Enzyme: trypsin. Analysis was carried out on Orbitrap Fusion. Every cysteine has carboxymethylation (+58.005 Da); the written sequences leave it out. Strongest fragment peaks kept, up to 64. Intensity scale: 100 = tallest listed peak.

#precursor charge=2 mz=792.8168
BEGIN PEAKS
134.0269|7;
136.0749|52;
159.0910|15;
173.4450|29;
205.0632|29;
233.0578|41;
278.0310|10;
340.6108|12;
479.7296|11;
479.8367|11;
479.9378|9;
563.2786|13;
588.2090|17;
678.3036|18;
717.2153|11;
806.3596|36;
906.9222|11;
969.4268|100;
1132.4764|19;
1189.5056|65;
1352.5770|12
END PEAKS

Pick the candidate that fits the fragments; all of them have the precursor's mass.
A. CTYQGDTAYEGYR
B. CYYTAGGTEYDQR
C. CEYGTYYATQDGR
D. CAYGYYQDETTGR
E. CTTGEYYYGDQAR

(D)
Matched b and y ion counts: 0 for A, 0 for B, 0 for C, 8 for D and 0 for E.

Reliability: secure, 99%
Interpreted peaks:
a1	134.0269
immonium Y	136.0749
a2	205.0632
b2	233.0578
y5	563.2786
y6	678.3036
y7	806.3596
y8	969.4268
y9	1132.4764
y10	1189.5056
y11	1352.5770